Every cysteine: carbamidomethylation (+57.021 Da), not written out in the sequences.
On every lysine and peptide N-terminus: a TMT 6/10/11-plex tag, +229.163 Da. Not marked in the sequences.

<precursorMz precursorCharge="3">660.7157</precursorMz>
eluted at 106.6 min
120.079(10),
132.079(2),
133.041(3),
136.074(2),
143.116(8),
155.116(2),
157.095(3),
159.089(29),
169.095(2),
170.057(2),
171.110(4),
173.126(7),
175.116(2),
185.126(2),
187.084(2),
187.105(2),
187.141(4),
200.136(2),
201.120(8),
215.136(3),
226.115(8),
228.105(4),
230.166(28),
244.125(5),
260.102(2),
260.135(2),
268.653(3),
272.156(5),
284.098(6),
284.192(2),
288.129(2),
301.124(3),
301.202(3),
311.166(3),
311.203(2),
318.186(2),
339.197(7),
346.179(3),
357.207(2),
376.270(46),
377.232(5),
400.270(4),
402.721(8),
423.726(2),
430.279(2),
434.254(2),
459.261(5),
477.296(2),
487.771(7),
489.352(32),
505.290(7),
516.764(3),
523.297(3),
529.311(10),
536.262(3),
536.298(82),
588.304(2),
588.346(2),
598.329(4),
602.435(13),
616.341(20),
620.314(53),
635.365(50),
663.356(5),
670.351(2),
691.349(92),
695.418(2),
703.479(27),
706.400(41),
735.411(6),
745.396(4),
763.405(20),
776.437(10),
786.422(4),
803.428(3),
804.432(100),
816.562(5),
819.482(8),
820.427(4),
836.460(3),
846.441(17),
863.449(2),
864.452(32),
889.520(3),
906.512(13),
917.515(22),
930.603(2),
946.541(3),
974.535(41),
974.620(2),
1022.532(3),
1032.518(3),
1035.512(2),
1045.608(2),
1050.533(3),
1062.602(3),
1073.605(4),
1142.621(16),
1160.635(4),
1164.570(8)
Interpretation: AVESFTWNITILK
Conf.: 99%
Other contenders: nothing close
Modified residues: only the fixed ones
Chemical formula: C88[13C]8H152N18[15N]2O24
Theoretical neutral mass: 1979.1497 Da
Mass error: -12.3 ppm
Explained intensity: 31%
Taxon: Mus musculus
Neutral mass: 1979.125 Da
Residues whose order the peaks leave open: none
Fragment annotation:
- immonium F, 120.08
- immonium W, 159.09
- cleaved tag, 230.17
- b1, 301.20
- y1, 376.27
- b2, 400.27
- y2, 489.35
- b3, 529.31
- a4, 588.35
- b4-H2O, 598.33
- y3, 602.44
- b4, 616.34
- y4, 703.48
- a5, 735.41
- b5-H2O, 745.40
- b5, 763.41
- y5, 816.56
- a6, 836.46
- b6-H2O, 846.44
- b6, 864.45
- y6, 930.60
- a7, 1022.53
- b7-H2O, 1032.52
- b7, 1050.53
- b8, 1164.57

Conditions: Source organism: Mus musculus. Sample details: run type: fraction series; material: striatum; mixed conditions: vehicle + L-dopa and sitagliptin + L-dopa; fraction: fraction 01. Cleaved with trypsin. Tandem mass spectra were obtained on Orbitrap Exploris 240 by means of HCD fragmentation.